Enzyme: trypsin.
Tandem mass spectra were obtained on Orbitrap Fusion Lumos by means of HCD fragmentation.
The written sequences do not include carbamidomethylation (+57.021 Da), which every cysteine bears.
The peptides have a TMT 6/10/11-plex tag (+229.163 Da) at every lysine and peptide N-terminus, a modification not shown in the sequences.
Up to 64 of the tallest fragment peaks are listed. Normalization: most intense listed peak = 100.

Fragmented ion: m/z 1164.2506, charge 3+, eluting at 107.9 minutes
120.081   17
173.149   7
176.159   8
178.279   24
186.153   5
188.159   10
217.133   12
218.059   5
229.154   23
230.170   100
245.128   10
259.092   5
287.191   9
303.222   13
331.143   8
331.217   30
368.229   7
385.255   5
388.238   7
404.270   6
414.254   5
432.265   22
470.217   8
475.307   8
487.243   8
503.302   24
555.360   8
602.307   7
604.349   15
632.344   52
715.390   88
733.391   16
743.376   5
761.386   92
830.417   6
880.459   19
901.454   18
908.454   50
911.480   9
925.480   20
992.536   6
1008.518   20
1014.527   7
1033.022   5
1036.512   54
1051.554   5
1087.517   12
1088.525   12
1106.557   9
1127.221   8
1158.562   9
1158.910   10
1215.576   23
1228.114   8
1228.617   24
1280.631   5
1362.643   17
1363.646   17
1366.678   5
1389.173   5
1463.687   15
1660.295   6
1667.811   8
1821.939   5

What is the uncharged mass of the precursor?
M = (m/z − 1.00728) × 3 = 3489.730 Da.

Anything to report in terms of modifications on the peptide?
No, none.

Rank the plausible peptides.
TTAEEFQPFFNEKTFGAGEADCGLRPL
Assignment confidence: 99%

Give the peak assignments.
immonium F 120.081 | internal PF-CO 217.133 | internal CG 218.059 | y2 229.154 | whole tag 230.170 | internal PF 245.128 | internal EE 259.092 | a1 303.222 | internal CGL 331.143 | b1 331.217 | y3-NH3 368.229 | y3 385.255 | a2 404.270 | b2-H2O 414.254 | b2 432.265 | a3 475.307 | internal CGLR 487.243 | b3 503.302 | y5 555.360 | a4 604.349 | b4 632.344 | y6 715.390 | a5 733.391 | b5-H2O 743.376 | b5 761.386 | y7 830.417 | a6 880.459 | y8 901.454 | b6 908.454 | internal PFFNEK 992.536 | a7 1008.518 | b13 2+ 1014.527 | b7 1036.512 | y10 1087.517 | y10 M+1 1088.525 | y11 1158.562 | y12 1215.576 | y20 2+ 1228.114 | b9 1280.631 | y13 1362.643 | y13 M+1 1363.646 | y14 1463.687

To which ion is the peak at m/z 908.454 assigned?
That peak, m/z 908.454, is b6: the first 6 residues (TTAEEF), charge 1+.

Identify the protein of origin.
Prothrombin (F2, A0A8C0SEK6, Canis lupus), residues 314 to 340.